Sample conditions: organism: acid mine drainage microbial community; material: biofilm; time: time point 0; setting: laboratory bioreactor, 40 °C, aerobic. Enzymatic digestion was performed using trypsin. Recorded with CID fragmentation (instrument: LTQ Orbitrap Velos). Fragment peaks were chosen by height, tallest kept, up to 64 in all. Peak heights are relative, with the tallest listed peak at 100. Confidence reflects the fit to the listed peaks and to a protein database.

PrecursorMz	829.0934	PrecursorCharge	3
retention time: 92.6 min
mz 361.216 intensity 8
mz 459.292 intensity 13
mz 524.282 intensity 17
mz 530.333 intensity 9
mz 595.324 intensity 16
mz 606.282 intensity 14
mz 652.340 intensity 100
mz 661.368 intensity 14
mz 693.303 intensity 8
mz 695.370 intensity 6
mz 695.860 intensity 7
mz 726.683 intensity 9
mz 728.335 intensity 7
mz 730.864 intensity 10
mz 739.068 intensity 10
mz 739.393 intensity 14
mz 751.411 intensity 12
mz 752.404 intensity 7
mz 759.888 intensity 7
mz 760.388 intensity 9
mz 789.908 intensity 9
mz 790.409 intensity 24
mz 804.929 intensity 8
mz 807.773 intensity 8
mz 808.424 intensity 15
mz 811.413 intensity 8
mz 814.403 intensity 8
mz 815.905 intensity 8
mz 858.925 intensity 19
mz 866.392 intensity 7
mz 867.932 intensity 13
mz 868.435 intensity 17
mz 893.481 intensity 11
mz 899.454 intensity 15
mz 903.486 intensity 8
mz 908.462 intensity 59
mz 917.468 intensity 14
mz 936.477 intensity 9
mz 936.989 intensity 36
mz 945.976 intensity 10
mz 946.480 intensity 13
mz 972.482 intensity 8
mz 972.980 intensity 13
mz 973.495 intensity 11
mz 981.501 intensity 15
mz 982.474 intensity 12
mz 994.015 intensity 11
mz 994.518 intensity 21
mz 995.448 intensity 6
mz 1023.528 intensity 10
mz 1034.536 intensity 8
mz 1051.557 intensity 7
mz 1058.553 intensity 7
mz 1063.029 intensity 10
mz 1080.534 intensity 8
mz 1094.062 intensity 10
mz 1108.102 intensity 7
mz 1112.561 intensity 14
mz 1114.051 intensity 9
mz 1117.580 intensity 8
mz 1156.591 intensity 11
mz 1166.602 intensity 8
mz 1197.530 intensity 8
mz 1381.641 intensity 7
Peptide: SVLLEFSMTPLDKGESVGAYVSR (prob. 90%)
Modifications: none
Precursor mass error: +0.5 ppm
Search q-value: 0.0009
Residues whose order the peaks leave open: S1-E5, F6-M8, P10-G14, E15-S16, S22-R23
Peak identities: y6 = 652.34; b17-H2O 2+ = 908.46; b16-H2O 2+ = 858.93; y4 = 524.28; b16 2+ M+1 = 868.44; y5 = 595.32; b19 2+ = 981.50; b17 2+ = 917.47; b21 2+ = 1112.56; y14 2+ = 739.39; b18 2+ M+1 = 946.48; b16 2+ = 867.93; b19-NH3 2+ = 972.98; y7 = 751.41; y14-NH3 2+ = 730.86; b18 2+ = 945.98; b20 2+ = 1063.03; y15 2+ = 789.91; b14 2+ M+1 = 760.39; b15-NH3 2+ = 815.91; y18 2+ = 972.48; y3 = 361.22; b14 2+ = 759.89